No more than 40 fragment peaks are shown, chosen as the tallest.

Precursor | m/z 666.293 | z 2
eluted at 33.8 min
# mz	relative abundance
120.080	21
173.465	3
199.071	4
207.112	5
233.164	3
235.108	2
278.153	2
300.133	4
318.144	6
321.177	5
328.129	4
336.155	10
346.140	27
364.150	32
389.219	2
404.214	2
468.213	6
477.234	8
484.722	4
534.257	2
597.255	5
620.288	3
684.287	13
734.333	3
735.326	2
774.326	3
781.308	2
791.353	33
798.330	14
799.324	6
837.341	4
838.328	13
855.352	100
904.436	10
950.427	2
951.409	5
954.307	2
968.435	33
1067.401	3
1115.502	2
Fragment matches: immonium F at 120.080, b2-H2O at 199.071, int. SF-CO at 207.112, int. SF at 235.108, y3 at 321.177, a3 at 336.155, b3-H2O at 346.140, b3 at 364.150, y4-CH4SO at 404.214, y4 at 468.213, b4 at 477.234, y9^2+ at 484.722, b5 at 534.257, y5 at 597.255, y6-CH4SO at 620.288, y6 at 684.287, y7-CH4SO at 734.333, b7 at 735.326, y7-NH3 at 781.308, y8-CH4SO at 791.353, y7 at 798.330, y8-H2O at 837.341, y8-NH3 at 838.328, y8 at 855.352, y9-CH4SO at 904.436, y9-H2O at 950.427, y9-NH3 at 951.409, y9 at 968.435, y10 at 1115.502
Top hit: [Acetyl]-SSFLGNSEM[Oxidation]SSK, almost certain
Formula: C54H86N14O23S | Matched intensity: 91% | Bonds covered: 8 of 11 | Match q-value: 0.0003 | Protein: Poly(A) binding protein Nab2 (nab2, B6K495) | Position in protein: 2-13 | Taxon: Schizosaccharomyces japonicus

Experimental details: The sample derives from Schizosaccharomyces japonicus. Sample conditions: material: vegetative cells; genotype: Pab2-TurboID fusion; treatment: bait: Pab2-TurboID proximity labeling; extract: streptavidin enrichment of biotinylated proteins. Proteins were digested with trypsin. Peptides were fragmented with HCD and the spectra were recorded on Orbitrap Fusion.